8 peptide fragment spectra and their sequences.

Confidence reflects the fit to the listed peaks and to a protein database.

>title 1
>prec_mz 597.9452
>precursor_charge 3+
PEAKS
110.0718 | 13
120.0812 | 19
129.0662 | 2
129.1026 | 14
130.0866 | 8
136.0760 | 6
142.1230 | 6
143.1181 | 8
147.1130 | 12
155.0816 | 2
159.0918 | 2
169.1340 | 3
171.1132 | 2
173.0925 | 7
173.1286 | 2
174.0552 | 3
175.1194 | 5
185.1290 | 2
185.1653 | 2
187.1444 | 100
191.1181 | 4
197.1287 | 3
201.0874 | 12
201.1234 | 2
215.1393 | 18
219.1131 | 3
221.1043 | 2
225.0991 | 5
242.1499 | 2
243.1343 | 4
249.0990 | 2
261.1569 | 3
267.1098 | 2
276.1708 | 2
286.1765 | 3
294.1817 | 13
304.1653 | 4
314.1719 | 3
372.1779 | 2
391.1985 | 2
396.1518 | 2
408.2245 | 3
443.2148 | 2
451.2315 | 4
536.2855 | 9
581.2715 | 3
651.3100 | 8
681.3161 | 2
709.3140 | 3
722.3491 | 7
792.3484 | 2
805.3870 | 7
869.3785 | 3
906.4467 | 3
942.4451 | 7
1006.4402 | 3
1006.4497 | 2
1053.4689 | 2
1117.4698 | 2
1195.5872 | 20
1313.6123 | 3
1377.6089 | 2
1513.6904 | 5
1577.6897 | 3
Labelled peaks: y1+ +K = 147.1130, y2+ +F = 294.1817, y3+ +N = 408.2245, y5+ +GA = 536.2855, y6+ +N[+0.9840] = 651.3100, y7+ +A = 722.3491, y8+ +M[+15.9949] = 869.3785, y9+ +H = 1006.4402, y12+ +IEE = 1377.6089, y14+ +AE = 1577.6897, b2+ +TI = 215.1393, b3+ +A = 286.1765, y1-H2O+ = 129.1026, y1-NH3+ = 130.0866, y2-H2O+ = 276.1708, y3-NH3+ = 391.1985, y8-CH4SO+ = 805.3870, y9-CH4SO+ = 942.4451, y10-H2O+ = 1117.4698, y12-CH4SO+ = 1313.6123, y14-CH4SO+ = 1513.6904, b2-H2O+ = 197.1287, a2+ = 187.1444, internal GA = 129.0662, internal AE-CO = 173.0925, internal IA = 185.1290, internal AE = 201.0874, internal EI = 243.1343, internal EH-H2O = 249.0990, internal EH = 267.1098, internal IAE = 314.1719, internal EIE = 372.1779, internal EEH = 396.1518, internal AEIE = 443.2148, Imm-H = 110.0718, Imm-F = 120.0812
Putative peptide: TIAEIEEHM[+15.9949]AN[+0.9840]GANFK [confident, 99%]
Chemical formula: C76H118N20O28S | Precursor mass error: -0.4 ppm | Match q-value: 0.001

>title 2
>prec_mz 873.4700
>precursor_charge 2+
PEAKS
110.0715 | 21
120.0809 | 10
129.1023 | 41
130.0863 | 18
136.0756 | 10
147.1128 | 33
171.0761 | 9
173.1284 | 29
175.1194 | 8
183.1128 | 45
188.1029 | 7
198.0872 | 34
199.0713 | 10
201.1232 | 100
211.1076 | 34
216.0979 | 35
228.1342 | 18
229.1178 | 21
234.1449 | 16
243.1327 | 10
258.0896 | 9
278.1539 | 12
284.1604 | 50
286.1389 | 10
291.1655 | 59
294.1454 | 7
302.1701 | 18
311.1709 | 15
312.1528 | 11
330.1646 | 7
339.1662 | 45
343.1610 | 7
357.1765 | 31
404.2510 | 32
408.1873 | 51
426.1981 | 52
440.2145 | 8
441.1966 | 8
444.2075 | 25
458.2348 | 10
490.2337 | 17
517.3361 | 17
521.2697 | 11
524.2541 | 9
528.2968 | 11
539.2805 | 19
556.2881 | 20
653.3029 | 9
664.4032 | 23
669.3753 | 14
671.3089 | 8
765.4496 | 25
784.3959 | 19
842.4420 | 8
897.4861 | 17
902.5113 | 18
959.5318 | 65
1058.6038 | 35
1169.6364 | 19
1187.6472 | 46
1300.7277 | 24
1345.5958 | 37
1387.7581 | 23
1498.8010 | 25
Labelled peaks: y1+ +K = 147.1128, y2+ +S = 234.1449, y3+ +G = 291.1655, y4+ +L = 404.2510, y5+ +L = 517.3361, y6+ +F = 664.4032, y7+ +T = 765.4496, y8+ +H = 902.5113, y9+ +G = 959.5318, y10+ +V = 1058.6038, y11+ +E = 1187.6472, y12+ +I = 1300.7277, y13+ +S = 1387.7581, b2+ +EV = 229.1178, b3+ +Q = 357.1765, b4+ +S = 444.2075, y1-H2O+ = 129.1023, y1-NH3+ = 130.0863, y11-H2O+ = 1169.6364, y14-NH3+ = 1498.8010, b2-H2O+ = 211.1076, b3-H2O+ = 339.1662, b4-H2O+ = 426.1981, b5-H2O+ = 539.2805, a2+ = 201.1232, internal QS-CO = 188.1029, internal QS-H2O = 198.0872, internal QS = 216.0979, internal VQ = 228.1342, internal IE = 243.1327, internal EVG = 286.1389, internal SIE-H2O = 312.1528, internal SIE = 330.1646, Imm-H = 110.0715, Imm-F = 120.0809
Putative peptide: EVQSIEVGHTFLLGSK with an M+2 precursor [confident, 99%]
Chemical formula: C78H126N20O25 | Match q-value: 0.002

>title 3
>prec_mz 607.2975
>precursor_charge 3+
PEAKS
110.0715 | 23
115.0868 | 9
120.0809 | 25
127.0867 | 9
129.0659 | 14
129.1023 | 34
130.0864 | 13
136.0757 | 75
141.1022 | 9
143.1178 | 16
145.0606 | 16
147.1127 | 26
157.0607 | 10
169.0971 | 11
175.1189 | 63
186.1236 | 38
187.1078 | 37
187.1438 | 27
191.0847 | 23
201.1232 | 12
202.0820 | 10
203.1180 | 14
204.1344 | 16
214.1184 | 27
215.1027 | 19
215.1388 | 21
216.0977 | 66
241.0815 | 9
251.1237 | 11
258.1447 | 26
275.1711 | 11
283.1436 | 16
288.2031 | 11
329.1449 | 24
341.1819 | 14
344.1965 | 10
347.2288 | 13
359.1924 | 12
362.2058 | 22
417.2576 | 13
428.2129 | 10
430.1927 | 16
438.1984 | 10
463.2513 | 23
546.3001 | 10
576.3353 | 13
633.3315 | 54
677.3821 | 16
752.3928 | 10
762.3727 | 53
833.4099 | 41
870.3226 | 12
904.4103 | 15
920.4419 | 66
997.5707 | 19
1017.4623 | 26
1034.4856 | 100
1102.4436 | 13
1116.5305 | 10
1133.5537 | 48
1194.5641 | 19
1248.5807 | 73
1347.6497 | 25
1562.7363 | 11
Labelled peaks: y1+ +R = 175.1189, y3+ +NK = 417.2576, y4+ +E = 546.3001, y5+ +S = 633.3315, y6+ +E = 762.3727, y7+ +A = 833.4099, y8+ +S = 920.4419, y9+ +N = 1034.4856, y10+ +V = 1133.5537, y11+ +D = 1248.5807, y12+ +V = 1347.6497, y14+ +TN = 1562.7363, b2+ +SG = 145.0606, b3+ +L = 258.1447, b4+ +T = 359.1924, y9-NH3+ = 1017.4623, y10-NH3+ = 1116.5305, b4-H2O+ = 341.1819, internal NV-CO = 186.1236, internal VD-CO = 187.1078, internal LT-CO = 187.1438, internal NS = 202.0820, internal NV = 214.1184, internal VD = 215.1027, internal LT = 215.1388, internal TN = 216.0977, internal NVD = 329.1449, internal NVDV = 428.2129, internal TNVD = 430.1927
Putative peptide: SGLTNVDVNSAESENKR [confident, 99%]
Chemical formula: C72H122N24O31 | Precursor mass error: -0.1 ppm | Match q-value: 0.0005 | Cleavage: one end was not made by the enzyme

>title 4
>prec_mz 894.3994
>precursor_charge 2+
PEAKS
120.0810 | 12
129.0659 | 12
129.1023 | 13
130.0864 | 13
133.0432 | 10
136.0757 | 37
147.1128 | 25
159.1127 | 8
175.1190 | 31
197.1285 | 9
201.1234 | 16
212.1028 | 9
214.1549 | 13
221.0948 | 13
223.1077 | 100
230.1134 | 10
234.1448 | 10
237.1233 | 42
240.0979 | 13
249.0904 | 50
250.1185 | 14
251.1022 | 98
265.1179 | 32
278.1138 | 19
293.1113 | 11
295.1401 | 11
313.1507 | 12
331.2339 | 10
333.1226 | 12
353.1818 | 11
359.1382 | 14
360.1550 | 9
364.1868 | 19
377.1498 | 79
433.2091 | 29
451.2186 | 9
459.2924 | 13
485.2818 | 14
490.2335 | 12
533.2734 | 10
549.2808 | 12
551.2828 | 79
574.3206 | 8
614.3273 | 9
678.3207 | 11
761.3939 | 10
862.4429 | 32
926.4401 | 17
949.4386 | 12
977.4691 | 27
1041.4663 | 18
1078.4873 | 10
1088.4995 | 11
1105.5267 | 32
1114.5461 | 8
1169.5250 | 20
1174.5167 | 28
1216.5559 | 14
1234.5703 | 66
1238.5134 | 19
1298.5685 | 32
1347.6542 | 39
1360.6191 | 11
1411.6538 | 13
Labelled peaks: y1+ +K = 147.1128, y3+ +AI = 331.2339, y4+ +Q = 459.2924, y5+ +D = 574.3206, y8+ +NNM[+15.9949] = 949.4386, y9+ +E = 1078.4873, y10+ +C[+57.0215] = 1238.5134, b2+ +SY = 251.1022, b3+ +L = 364.1868, b4+ +S = 451.2186, y1-H2O+ = 129.1023, y1-NH3+ = 130.0864, y10-CH4SO+ = 1174.5167, y12-CH4SO+ = 1360.6191, b4-H2O+ = 433.2091, a2+ = 223.1077, Imm-C(cam) = 133.0432, Imm-Y = 136.0757
Putative peptide: SYLSVC[+57.0215]ENNM[+15.9949]DQAIK [confident, 99%]
Chemical formula: C73H118N20O28S2 | Precursor mass error: -1.3 ppm | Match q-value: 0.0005

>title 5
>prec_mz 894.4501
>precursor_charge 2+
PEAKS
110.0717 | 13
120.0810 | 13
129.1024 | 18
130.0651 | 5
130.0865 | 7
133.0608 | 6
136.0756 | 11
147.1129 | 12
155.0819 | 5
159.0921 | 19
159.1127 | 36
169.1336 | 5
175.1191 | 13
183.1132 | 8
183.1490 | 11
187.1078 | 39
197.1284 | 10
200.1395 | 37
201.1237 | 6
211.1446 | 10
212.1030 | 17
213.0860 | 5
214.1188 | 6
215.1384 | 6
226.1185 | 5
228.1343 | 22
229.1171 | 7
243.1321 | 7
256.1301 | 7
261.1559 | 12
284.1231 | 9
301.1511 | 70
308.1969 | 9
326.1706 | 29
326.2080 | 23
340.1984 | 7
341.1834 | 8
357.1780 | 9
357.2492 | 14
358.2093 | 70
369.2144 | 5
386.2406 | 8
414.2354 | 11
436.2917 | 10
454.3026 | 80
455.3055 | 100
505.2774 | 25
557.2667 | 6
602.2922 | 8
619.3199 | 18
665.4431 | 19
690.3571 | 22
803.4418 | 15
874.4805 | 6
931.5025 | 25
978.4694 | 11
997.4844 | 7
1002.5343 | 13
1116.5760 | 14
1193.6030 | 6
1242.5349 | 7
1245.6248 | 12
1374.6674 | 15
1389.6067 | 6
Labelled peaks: y1+ +K = 147.1129, y2+ +N = 261.1559, y3+ +P = 358.2093, y4+ +F = 505.2774, y5+ +N = 619.3199, y6+ +A = 690.3571, y7+ +L = 803.4418, y8+ +A = 874.4805, y9+ +G = 931.5025, y10+ +A = 1002.5343, y11+ +N = 1116.5760, y12+ +E = 1245.6248, y13+ +E = 1374.6674, b2+ +SV = 187.1078, b3+ +N = 301.1511, b4+ +I = 414.2354, y1-H2O+ = 129.1024, y1-NH3+ = 130.0865, y3-H2O+ = 340.1984, y3-NH3+ = 341.1834, y5-NH3+ = 602.2922, b3-NH3+ = 284.1231, a2+ = 159.1127, a4+ = 386.2406, internal NI-CO = 200.1395, internal PN = 212.1030, internal VN = 214.1188, internal IE-CO = 215.1384, internal NI = 228.1343, internal IE = 243.1321, internal NIE = 357.1780, Imm-F = 120.0810
Putative peptide: SVNIEENAGALANFPNK [confident, 99%]
Chemical formula: C77H122N22O27 | Precursor mass error: +0.4 ppm | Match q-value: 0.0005 | Cleavage: one end was not made by the enzyme

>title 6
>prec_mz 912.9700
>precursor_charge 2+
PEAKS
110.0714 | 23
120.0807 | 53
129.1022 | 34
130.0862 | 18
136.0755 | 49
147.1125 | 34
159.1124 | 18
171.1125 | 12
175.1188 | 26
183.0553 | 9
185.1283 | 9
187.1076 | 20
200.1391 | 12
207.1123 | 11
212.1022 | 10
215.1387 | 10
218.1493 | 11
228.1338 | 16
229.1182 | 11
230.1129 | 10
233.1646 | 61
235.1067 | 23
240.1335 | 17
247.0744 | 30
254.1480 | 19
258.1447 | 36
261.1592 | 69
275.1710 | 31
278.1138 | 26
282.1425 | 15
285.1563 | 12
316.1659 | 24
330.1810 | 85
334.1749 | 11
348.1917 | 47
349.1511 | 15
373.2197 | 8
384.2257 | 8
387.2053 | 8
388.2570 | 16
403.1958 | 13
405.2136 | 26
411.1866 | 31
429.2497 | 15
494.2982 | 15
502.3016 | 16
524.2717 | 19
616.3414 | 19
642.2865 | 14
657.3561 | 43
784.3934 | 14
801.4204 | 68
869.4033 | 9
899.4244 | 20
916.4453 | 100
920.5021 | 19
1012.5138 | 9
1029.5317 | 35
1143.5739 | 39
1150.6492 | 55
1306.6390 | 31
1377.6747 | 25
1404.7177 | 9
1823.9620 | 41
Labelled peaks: y1+ +K = 147.1125, y2+ +A = 218.1493, y3+ +G = 275.1710, y4+ +L = 388.2570, y5+ +N = 502.3016, y6+ +N = 616.3414, y8+ +GQ = 801.4204, y9+ +N[+0.9840] = 916.4453, y10+ +I = 1029.5317, y11+ +N = 1143.5739, y12+ +Y = 1306.6390, y13+ +A = 1377.6747, b2+ +IF = 261.1592, b3+ +S = 348.1917, y1-H2O+ = 129.1022, y1-NH3+ = 130.0862, y2-H2O+ = 200.1391, y3-NH3+ = 258.1447, y8-NH3+ = 784.3934, y9-NH3+ = 899.4244, y10-NH3+ = 1012.5138, b3-H2O+ = 330.1810, b4-H2O+ = 429.2497, a2+ = 233.1646, internal SV-CO = 159.1124, internal VA = 171.1125, internal SV = 187.1076, internal FS-CO = 207.1123, internal NI = 228.1338, internal IN[+0.9840] = 229.1182, internal FS = 235.1067, internal YN = 278.1138, internal NLG = 285.1563, internal FSV-H2O = 316.1659, internal FSV = 334.1749, internal AYN = 349.1511, internal FSVA = 405.2136, Imm-F = 120.0807, Imm-Y = 136.0755
Putative peptide: IFSVAYNIN[+0.9840]GQNNLGAK with an M+1 precursor [fairly confident, 90%]
Chemical formula: C81H126N22O26

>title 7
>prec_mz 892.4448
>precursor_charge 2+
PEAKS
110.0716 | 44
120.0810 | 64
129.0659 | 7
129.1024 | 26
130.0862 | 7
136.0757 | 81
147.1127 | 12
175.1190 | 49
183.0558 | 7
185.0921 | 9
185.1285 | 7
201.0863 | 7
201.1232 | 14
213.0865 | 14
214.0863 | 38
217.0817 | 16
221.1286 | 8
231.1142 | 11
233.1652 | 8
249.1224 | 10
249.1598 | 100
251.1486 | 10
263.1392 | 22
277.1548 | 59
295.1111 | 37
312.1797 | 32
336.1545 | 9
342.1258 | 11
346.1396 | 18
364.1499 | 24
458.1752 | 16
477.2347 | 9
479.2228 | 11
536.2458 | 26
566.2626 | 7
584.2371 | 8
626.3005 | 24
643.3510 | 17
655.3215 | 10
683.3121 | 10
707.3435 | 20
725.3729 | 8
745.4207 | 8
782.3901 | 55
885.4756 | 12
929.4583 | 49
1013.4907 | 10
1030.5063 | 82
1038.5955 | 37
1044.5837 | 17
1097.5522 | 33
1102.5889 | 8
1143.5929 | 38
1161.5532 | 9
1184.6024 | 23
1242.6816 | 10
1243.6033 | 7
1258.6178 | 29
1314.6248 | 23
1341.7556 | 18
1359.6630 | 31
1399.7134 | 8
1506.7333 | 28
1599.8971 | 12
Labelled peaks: y1+ +R = 175.1190, y2+ +H = 312.1797, y5+ +ANE = 626.3005, y6+ +V = 725.3729, y7+ +G = 782.3901, y8+ +F = 929.4583, y9+ +T = 1030.5063, y10+ +I = 1143.5929, y11+ +D = 1258.6178, y12+ +T = 1359.6630, y13+ +F = 1506.7333, b2+ +YI = 277.1548, a2+ = 249.1598, internal TD = 217.0817, internal FT-CO = 221.1286, internal FT-H2O = 231.1142, internal FT = 249.1224, internal FTD-H2O = 346.1396, internal FTD = 364.1499, internal IFTD = 477.2347, Imm-H = 110.0716, Imm-F = 120.0810, Imm-Y = 136.0757
Putative peptide: YIFTDITFGVANEHR with an M+1 precursor [confident, 99%]
Chemical formula: C82H119N21O24 | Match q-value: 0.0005

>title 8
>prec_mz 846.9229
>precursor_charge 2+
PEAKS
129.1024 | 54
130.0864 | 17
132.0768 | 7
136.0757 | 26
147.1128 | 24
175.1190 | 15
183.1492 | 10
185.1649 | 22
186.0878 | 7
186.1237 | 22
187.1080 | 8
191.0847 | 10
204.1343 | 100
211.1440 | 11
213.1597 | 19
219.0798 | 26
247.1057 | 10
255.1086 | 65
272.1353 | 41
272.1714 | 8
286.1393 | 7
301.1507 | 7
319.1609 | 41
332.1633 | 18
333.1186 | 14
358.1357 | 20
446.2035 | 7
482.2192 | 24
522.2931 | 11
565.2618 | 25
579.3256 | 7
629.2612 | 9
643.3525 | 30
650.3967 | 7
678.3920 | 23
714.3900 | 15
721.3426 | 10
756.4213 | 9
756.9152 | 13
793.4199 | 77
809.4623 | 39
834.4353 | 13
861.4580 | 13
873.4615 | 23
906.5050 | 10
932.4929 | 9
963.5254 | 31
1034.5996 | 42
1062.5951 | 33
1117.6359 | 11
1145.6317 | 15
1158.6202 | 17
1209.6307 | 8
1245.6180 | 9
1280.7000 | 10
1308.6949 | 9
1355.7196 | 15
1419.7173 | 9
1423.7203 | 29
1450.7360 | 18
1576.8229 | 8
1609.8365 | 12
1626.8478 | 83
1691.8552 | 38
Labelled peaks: y1+ +K = 147.1128, y2+ +G = 204.1343, y3+ +D = 319.1609, y4+ +Y = 482.2192, y5+ +M[+15.9949] = 629.2612, y13+ = 1419.7173, b2+ +DR = 272.1353, b5+ +PPL = 579.3256, b6+ +V = 678.3920, b7+ +D = 793.4199, b8+ +I = 906.5050, b9+ +G = 963.5254, b10+ +V = 1062.5951, b11+ +M[+15.9949] = 1209.6307, y1-H2O+ = 129.1024, y1-NH3+ = 130.0864, y2-H2O+ = 186.1237, y2-NH3+ = 187.1080, y3-H2O+ = 301.1507, y5-CH4SO+ = 565.2618, y8-CH4SO+ = 834.4353, y13-CH4SO+ = 1355.7196, b2-NH3+ = 255.1086, b11-CH4SO+ = 1145.6317, b12-CH4SO+ = 1308.6949, b13-CH4SO+ = 1423.7203, a6+ = 650.3967, a10+ = 1034.5996, internal PL-CO = 183.1492, internal LV-CO = 185.1649, internal PL = 211.1440, internal LV = 213.1597, internal DIG = 286.1393, internal PPLVD = 522.2931, Imm-Y = 136.0757
Putative peptide: DRPPLVDIGVM[+15.9949]YDGK with an M+2 precursor [fairly confident, 90%]
Chemical formula: C74H119N19O24S | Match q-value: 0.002

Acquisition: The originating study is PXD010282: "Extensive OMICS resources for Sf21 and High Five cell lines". The study covers Spodoptera frugiperda and Trichoplusia ni. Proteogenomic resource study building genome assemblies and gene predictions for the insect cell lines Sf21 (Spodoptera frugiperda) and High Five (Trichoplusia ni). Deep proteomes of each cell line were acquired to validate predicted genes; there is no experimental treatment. Proteins were cut into peptides with trypsin. Fragment m/z values are singly charged equivalents where a charge could be assigned, and as recorded otherwise.